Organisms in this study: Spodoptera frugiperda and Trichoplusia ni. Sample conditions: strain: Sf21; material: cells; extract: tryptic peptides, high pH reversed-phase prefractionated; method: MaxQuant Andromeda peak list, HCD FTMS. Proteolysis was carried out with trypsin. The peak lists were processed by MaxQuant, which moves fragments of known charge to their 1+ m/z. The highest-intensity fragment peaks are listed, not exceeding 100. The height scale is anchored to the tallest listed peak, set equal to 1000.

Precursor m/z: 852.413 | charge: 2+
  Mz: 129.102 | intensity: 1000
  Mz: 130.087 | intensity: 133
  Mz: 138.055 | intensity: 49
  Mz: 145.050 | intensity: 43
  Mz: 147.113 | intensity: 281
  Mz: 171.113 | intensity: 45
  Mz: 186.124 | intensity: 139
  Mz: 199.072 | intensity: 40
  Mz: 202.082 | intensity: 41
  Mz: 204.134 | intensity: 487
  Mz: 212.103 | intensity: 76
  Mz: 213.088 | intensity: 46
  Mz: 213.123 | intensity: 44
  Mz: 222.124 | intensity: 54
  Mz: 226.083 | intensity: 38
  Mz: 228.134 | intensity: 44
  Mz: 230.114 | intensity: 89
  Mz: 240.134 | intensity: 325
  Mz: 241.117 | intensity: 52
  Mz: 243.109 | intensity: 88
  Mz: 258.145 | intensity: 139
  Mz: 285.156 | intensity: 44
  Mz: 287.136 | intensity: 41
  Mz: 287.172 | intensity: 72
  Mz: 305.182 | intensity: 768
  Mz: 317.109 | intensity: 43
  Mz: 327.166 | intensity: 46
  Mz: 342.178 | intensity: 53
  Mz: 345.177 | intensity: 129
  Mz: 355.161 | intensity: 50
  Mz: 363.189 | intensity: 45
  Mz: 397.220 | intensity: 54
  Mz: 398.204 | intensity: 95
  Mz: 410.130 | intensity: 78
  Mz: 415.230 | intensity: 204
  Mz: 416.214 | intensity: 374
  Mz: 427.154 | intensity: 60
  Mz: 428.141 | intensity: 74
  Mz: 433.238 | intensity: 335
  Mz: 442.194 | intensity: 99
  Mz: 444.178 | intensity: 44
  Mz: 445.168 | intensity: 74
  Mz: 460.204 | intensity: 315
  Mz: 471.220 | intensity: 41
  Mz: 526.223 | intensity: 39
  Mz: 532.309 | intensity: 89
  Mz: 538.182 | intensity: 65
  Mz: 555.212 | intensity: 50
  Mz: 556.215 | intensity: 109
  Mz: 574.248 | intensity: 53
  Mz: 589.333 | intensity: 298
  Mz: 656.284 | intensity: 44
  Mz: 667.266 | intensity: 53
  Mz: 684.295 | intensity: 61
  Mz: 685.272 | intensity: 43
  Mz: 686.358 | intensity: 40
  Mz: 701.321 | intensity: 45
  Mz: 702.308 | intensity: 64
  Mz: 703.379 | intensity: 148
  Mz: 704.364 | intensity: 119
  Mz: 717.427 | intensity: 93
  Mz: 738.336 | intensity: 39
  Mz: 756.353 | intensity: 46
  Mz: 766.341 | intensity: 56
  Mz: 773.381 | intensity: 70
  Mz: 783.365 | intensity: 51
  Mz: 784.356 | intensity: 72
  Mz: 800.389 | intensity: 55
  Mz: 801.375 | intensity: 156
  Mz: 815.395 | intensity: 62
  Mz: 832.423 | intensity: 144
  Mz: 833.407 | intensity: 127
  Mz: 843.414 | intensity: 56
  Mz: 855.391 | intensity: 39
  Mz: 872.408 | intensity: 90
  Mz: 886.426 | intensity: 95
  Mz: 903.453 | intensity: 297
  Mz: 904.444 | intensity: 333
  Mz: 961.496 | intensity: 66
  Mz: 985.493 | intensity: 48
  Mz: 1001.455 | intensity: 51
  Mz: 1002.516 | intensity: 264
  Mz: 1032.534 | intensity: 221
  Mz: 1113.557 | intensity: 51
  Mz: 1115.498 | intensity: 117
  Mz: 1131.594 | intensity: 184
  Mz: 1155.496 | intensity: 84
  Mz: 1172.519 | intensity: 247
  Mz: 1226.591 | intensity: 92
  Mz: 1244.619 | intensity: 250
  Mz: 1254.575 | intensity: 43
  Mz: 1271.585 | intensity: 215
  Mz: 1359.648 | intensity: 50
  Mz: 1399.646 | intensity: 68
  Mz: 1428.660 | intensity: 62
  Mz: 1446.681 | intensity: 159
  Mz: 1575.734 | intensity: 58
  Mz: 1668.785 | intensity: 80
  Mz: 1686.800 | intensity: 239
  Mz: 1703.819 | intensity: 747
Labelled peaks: 129.102 -> y1-H2O; 305.182 -> y3; 1703.819 -> parent; 204.134 -> y2; 416.214 -> y4-NH3; 433.238 -> y4; 240.134 -> b2-H2O; 460.204 -> b4; 589.333 -> y6; 903.453 -> y9; 147.113 -> y1; 1002.516 -> y10; 1244.619 -> y12; 1172.519 -> b11; 1271.585 -> b12; 415.230 -> y4-H2O; 1446.681 -> y14; 801.375 -> b7; 703.379 -> y7; 832.423 -> y8; 186.124 -> y2-H2O; 258.145 -> b2; 130.087 -> y1-NH3; 345.177 -> b3; 1115.498 -> b10; 442.194 -> b4-H2O; 886.426 -> y9-NH3; 872.408 -> b8; 230.114 -> internal-QT; 532.309 -> y5; 243.109 -> internal-NQ; 1155.496 -> b11-NH3; 212.103 -> internal-QT-H2O; 445.168 -> internal-SN(deam)NQ; 784.356 -> b7-NH3; 287.172 -> y3-H2O; 773.381 -> a7; 1399.646 -> b13; 702.308 -> b6; 815.395 -> y8-NH3; 1428.660 -> y14-H2O; 684.295 -> b6-H2O; 1575.734 -> y15; 843.414 -> parent-H2O^2; 342.178 -> internal-NQV; 574.248 -> b5; 241.117 -> b2-NH3; 1001.455 -> b9; 1113.557 -> y11-NH3; 783.365 -> b7-H2O; 1359.648 -> y13; 985.493 -> y10-NH3; 327.166 -> b3-H2O; 171.113 -> internal-VA; 285.156 -> internal-GVQ; 228.134 -> internal-QV; 685.272 -> b6-NH3; 317.109 -> internal-SN(deam)N; 287.136 -> internal-QTG; 855.391 -> b8-NH3
Candidate peptides: {"KESN(deam)NQVAENGVQTGK": 0.99}
Modified residues: deamidation on N4; Formula: C68H114N22O29; Monoisotopic mass: 1702.8122 Da; Intensity explained: 76%; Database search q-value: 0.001; Precursor neutral mass: 1702.811 Da